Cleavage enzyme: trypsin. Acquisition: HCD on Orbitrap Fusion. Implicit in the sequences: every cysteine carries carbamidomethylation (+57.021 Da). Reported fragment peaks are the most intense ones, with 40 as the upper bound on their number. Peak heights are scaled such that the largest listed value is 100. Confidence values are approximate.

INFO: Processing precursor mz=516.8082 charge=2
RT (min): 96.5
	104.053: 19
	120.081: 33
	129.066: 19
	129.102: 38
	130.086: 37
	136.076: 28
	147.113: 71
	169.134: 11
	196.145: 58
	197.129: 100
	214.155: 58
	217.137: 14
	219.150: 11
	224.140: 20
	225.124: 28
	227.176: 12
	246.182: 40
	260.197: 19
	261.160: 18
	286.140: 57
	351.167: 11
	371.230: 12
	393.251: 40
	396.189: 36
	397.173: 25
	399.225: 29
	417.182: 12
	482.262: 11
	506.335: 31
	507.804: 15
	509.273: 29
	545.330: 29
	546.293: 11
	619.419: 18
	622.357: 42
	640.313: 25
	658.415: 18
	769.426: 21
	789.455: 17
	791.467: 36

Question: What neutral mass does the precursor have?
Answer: 1031.602 Da, from (m/z − 1.00728) × 2.

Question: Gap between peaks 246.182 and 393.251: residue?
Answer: Subtraction gives 147.069, which matches the residue mass of phenylalanine (F) (147.068).

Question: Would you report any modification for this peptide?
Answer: None to report.

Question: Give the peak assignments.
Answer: 147.113 [y1] | 246.182 [y2] | 393.251 [y3] | 506.335 [y4] | 619.419 [y5] | 791.467 [y7] | 129.102 [y1-H2O] | 130.086 [y1-NH3] | 224.140 [b2-H2O] | 225.124 [b2-NH3] | 396.189 [b4-H2O] | 397.173 [b4-NH3] | 509.273 [b5-H2O] | 622.357 [b6-H2O] | 769.426 [b7-H2O] | 214.155 [a2] | 507.804 [precursor-H2O^2] | 227.176 [internal-IL] | 261.160 [internal-LF] | 286.140 [internal-LGD] | 399.225 [internal-LGDI] | 120.081 [imm. F]

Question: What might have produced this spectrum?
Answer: {"QLGDILFVK": "99%"}

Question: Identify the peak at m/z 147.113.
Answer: At m/z 147.113 the ion is y1, which denotes the last residue (K), charge 1+.

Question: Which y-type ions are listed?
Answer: y1, y2, y3, y4, y5 and y7.

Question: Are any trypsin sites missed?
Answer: Zero missed sites.